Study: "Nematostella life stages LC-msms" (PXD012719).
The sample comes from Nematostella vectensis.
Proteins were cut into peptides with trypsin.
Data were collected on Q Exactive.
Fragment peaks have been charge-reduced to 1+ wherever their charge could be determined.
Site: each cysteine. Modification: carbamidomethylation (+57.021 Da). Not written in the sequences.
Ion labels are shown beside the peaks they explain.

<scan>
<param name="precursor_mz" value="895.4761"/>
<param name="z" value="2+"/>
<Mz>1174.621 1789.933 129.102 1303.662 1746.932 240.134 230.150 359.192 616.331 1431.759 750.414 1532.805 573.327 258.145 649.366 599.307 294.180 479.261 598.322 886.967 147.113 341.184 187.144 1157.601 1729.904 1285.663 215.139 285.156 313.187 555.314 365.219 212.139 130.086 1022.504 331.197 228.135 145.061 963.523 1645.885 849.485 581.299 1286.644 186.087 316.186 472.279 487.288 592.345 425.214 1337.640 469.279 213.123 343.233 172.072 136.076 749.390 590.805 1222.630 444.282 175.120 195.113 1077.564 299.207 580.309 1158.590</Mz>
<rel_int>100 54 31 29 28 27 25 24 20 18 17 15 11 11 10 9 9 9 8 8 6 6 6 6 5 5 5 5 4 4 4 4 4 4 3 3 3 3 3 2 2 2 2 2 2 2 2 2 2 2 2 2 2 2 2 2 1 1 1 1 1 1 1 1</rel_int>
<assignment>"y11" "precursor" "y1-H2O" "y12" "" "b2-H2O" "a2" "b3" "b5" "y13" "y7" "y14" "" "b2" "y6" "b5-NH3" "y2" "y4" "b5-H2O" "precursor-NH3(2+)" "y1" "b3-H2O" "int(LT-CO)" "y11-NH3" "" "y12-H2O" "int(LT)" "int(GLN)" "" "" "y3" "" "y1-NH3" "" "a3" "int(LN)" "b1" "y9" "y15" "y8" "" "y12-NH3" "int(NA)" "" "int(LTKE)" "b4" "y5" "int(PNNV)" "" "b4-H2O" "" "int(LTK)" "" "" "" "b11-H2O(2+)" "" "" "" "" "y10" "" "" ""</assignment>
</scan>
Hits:
1. (carb)-TLTKEPNNVTGLNAFK - highly likely, 90%
Calculated mass: 1788.9370 Da; Backbone bonds with an ion: 15 of 15; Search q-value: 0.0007; From protein: Large ribosomal subunit protein eL28 (NEMVEDRAFT_v1g236761, A7RYT2); Residues: 24-39; Organism: Nematostella vectensis; Measured neutral mass: 1788.938 Da; Residues whose order the peaks leave open: none